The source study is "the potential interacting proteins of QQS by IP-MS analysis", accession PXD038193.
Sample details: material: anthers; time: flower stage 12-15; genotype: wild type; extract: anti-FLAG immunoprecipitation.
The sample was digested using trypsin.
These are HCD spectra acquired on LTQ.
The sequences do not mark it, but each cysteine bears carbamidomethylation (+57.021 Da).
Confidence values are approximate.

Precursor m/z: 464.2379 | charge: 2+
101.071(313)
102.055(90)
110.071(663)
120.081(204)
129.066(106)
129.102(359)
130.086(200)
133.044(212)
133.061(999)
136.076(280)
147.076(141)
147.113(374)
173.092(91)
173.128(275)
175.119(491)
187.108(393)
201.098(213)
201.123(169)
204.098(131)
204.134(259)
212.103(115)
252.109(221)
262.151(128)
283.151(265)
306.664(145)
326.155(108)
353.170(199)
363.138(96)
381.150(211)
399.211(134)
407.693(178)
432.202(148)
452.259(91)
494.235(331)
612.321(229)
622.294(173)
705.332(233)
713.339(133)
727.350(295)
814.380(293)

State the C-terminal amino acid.
Arginine, written R.

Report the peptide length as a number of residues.
It contains 9 residues.

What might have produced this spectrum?
LSDGGVHSR
Assignment confidence: 99%
Also possible: none

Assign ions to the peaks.
H immonium at 110.071, y1 at 175.119, y7 at 727.350, y8 at 814.380, a2 at 173.128, y6 at 612.321, y8++ at 407.693, b2 at 201.123, y6++ at 306.664, y3 at 399.211, y2 at 262.151

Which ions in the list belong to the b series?
b2.

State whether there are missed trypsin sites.
Missed sites: 0.

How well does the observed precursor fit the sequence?
Expected m/z 464.2358; deviation +4.6 ppm.